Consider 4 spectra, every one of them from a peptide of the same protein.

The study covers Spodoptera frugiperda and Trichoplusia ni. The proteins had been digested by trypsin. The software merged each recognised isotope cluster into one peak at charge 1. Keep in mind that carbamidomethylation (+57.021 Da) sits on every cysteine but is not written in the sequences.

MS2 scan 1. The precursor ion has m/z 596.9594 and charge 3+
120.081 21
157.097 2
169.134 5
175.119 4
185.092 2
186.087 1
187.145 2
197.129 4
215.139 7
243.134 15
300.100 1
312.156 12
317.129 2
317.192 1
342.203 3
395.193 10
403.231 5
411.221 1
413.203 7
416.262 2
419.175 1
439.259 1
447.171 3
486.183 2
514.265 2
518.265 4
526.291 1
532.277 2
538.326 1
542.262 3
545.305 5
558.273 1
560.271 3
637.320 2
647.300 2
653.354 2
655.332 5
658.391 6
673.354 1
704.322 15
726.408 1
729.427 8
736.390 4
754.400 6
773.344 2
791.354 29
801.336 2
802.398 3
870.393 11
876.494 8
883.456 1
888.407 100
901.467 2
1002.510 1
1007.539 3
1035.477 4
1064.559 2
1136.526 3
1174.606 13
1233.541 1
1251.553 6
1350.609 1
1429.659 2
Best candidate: LEVPVDTFPSGEDVER [high]
Matched peaks:
120.081 21 immonium F
157.097 2 internal PS-CO
169.134 5 internal VP-CO
175.119 4 y1
185.092 2 internal PS
186.087 1 ?
187.145 2 ?
197.129 4 internal VP
215.139 7 a2
243.134 15 b2
300.100 1 ?
312.156 12 internal PVD
317.129 2 ?
317.192 1 ?
342.203 3 b3
395.193 10 ?
403.231 5 y3
411.221 1 ?
413.203 7 internal PVDT
416.262 2 ?
419.175 1 ?
439.259 1 b4
447.171 3 ?
486.183 2 internal PSGED
514.265 2 ?
518.265 4 ?
526.291 1 ?
532.277 2 ?
538.326 1 b5
542.262 3 ?
545.305 5 ?
558.273 1 ?
560.271 3 internal PVDTF
637.320 2 ?
647.300 2 y5
653.354 2 b6
655.332 5 ?
658.391 6 ?
673.354 1 ?
704.322 15 y6
726.408 1 a7
729.427 8 ?
736.390 4 b7-H2O
754.400 6 b7
773.344 2 y7-H2O
791.354 29 y7
801.336 2 ?
802.398 3 ?
870.393 11 y8-H2O
876.494 8 ?
883.456 1 b8-H2O
888.407 100 y8
901.467 2 b8
1002.510 1 ?
1007.539 3 ?
1035.477 4 y9
1064.559 2 ?
1136.526 3 y10
1174.606 13 ?
1233.541 1 y11-H2O
1251.553 6 y11
1350.609 1 y12
1429.659 2 y13-H2O

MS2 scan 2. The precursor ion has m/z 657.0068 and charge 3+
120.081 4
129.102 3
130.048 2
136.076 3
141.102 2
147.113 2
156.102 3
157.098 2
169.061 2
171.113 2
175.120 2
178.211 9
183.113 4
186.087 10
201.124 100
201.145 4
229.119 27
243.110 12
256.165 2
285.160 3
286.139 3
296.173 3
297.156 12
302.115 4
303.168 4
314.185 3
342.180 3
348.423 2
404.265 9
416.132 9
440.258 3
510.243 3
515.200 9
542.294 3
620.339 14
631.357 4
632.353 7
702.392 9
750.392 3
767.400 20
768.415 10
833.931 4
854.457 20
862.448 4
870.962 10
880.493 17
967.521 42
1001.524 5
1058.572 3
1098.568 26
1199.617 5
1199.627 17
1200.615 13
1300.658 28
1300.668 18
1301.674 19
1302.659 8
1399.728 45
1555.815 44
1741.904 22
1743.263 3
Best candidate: DLGQGVVTTMSLFTDRTK [high]
Matched peaks:
120.081 4 immonium F
129.102 3 y1-H2O
130.048 2 ?
136.076 3 ?
141.102 2 ?
147.113 2 y1
156.102 3 ?
157.098 2 internal GV
169.061 2 ?
171.113 2 internal LG
175.120 2 ?
178.211 9 ?
183.113 4 ?
186.087 10 internal GQ
201.124 100 a2
201.145 4 ?
229.119 27 b2
243.110 12 internal GQG
256.165 2 internal GVV
285.160 3 ?
286.139 3 b3
296.173 3 ?
297.156 12 ?
302.115 4 ?
303.168 4 ?
314.185 3 ?
342.180 3 internal GQGV
348.423 2 ?
404.265 9 y3
416.132 9 ?
440.258 3 ?
510.243 3 ?
515.200 9 ?
542.294 3 ?
620.339 14 y5
631.357 4 ?
632.353 7 ?
702.392 9 ?
750.392 3 y6-NH3
767.400 20 y6
768.415 10 ?
833.931 4 y15-NH3²⁺
854.457 20 ?
862.448 4 y16-NH3²⁺
870.962 10 y16²⁺
880.493 17 y7
967.521 42 y8
1001.524 5 ?
1058.572 3 ?
1098.568 26 y9
1199.617 5 y10
1199.627 17 ?
1200.615 13 ?
1300.658 28 y11
1300.668 18 ?
1301.674 19 ?
1302.659 8 ?
1399.728 45 y12
1555.815 44 y14
1741.904 22 ?
1743.263 3 ?

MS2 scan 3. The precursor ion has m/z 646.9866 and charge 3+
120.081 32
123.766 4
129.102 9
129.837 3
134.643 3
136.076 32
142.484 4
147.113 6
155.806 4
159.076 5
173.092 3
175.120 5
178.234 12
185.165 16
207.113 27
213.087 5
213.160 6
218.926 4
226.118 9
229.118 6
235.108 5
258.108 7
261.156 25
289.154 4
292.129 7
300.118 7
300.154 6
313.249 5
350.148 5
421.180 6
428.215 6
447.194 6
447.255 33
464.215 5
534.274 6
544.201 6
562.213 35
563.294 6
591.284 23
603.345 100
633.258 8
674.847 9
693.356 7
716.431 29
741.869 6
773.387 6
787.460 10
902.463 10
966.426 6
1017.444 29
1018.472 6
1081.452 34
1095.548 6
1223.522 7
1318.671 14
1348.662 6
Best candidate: AYGAEVPDSFDALGVSVNK [high]
Matched peaks:
120.081 32 immonium F
123.766 4 ?
129.102 9 y1-H2O
129.837 3 ?
134.643 3 ?
136.076 32 immonium Y
142.484 4 ?
147.113 6 y1
155.806 4 ?
159.076 5 ?
173.092 3 ?
175.120 5 ?
178.234 12 ?
185.165 16 ?
207.113 27 a2
213.087 5 internal PD
213.160 6 ?
218.926 4 ?
226.118 9 ?
229.118 6 internal EV
235.108 5 b2
258.108 7 internal GAE
261.156 25 y2
289.154 4 ?
292.129 7 b3
300.118 7 internal PDS
300.154 6 internal AEV
313.249 5 ?
350.148 5 ?
421.180 6 ?
428.215 6 ?
447.194 6 ?
447.255 33 y4
464.215 5 ?
534.274 6 ?
544.201 6 ?
562.213 35 internal PDSFD
563.294 6 ?
591.284 23 b6
603.345 100 y6
633.258 8 ?
674.847 9 y13²⁺
693.356 7 ?
716.431 29 y7
741.869 6 ?
773.387 6 ?
787.460 10 y8
902.463 10 ?
966.426 6 ?
1017.444 29 ?
1018.472 6 ?
1081.452 34 ?
1095.548 6 ?
1223.522 7 b12
1318.671 14 ?
1348.662 6 y13

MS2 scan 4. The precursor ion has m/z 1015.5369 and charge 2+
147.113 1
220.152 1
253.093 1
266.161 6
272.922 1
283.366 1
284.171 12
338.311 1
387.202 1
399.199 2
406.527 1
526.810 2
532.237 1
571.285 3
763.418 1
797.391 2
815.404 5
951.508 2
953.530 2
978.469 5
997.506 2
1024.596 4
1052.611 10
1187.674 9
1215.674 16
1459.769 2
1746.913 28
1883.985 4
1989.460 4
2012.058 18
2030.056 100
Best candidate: RTEPSVVAIVYPFTADHK [high]
Matched peaks:
147.113 1 y1
220.152 1 ?
253.093 1 ?
266.161 6 y2-H2O
272.922 1 ?
283.366 1 ?
284.171 12 y2
338.311 1 ?
387.202 1 b3
399.199 2 y3
406.527 1 ?
526.810 2 b10²⁺
532.237 1 internal PFTAD
571.285 3 b5
763.418 1 ?
797.391 2 y7-H2O
815.404 5 y7
951.508 2 ?
953.530 2 b9
978.469 5 y8
997.506 2 ?
1024.596 4 ?
1052.611 10 b10
1187.674 9 a11
1215.674 16 b11
1459.769 2 ?
1746.913 28 b16
1883.985 4 b17
1989.460 4 ?
2012.058 18 ?
2030.056 100 ?

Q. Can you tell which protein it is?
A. ATP-citrate synthase (LOC113505697, A0A7E5WTZ2, Trichoplusia ni).

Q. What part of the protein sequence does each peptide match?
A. LEVPVDTFPSGEDVER (151-166), DLGQGVVTTMSLFTDRTK (470-487), RTEPSVVAIVYPFTADHK (510-527), AYGAEVPDSFDALGVSVNK (770-788).

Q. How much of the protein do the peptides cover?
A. 71 out of 1087 residues (7%).